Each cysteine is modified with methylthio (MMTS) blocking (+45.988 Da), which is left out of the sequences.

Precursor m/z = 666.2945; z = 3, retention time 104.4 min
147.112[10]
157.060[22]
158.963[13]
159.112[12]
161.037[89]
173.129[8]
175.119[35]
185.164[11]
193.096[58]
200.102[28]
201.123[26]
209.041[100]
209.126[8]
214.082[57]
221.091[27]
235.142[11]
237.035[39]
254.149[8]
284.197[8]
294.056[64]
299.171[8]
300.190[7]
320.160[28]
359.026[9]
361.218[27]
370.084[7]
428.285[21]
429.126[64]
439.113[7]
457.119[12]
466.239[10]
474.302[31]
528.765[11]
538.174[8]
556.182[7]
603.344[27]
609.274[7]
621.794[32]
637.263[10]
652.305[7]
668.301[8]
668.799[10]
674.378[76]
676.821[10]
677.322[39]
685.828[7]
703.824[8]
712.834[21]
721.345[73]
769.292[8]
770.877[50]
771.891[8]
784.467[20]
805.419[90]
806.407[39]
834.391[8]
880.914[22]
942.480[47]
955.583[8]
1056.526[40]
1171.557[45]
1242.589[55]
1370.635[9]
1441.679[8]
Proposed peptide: SCGYVAQADNHMAELSVR
Certainty: secure, 99%
Alternatives: none close
Mods: only the fixed ones
Elemental formula: C81H129N25O28S3
Theoretical neutral mass: 1995.8601 Da
Explained intensity: 72%
Taxon: Saccharomyces cerevisiae
Order not shown by the fragments: S1-C2, S16-V17
Peak annotations:
147.112[10] ?
157.060[22] ?
158.963[13] ?
159.112[12] ?
161.037[89] ?
173.129[8] int. LS-28
175.119[35] y1
185.164[11] ?
193.096[58] int. GY-28
200.102[28] int. AQ
201.123[26] int. LS
209.041[100] a2
209.126[8] ?
214.082[57] ?
221.091[27] int. GY
235.142[11] ?
237.035[39] b2
254.149[8] ?
284.197[8] ?
294.056[64] b3
299.171[8] int. VAQ
300.190[7] int. LSV
320.160[28] int. GYV
359.026[9] ?
361.218[27] y3
370.084[7] ?
428.285[21] ?
429.126[64] a4
439.113[7] b4-18
457.119[12] b4
466.239[10] ?
474.302[31] y4
528.765[11] y9^2+
538.174[8] b5-18
556.182[7] b5
603.344[27] y5
609.274[7] ?
621.794[32] y11^2+
637.263[10] ?
652.305[7] ?
668.301[8] ?
668.799[10] ?
674.378[76] y6
676.821[10] y12-18^2+
677.322[39] ?
685.828[7] y12^2+
703.824[8] ?
712.834[21] y13-17^2+
721.345[73] y13^2+
769.292[8] ?
770.877[50] y14^2+
771.891[8] ?
784.467[20] ?
805.419[90] y7
806.407[39] ?
834.391[8] ?
880.914[22] y16^2+
942.480[47] y8
955.583[8] ?
1056.526[40] y9
1171.557[45] y10
1242.589[55] y11
1370.635[9] y12
1441.679[8] y13

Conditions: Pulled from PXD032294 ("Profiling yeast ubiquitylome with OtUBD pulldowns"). The origin of the sample is Saccharomyces cerevisiae. Sample conditions: material: whole cell lysate, affinity pulldown eluate; medium: YPD; time: mid-exponential phase. enzyme=trypsin. Spectra were acquired on Q Exactive.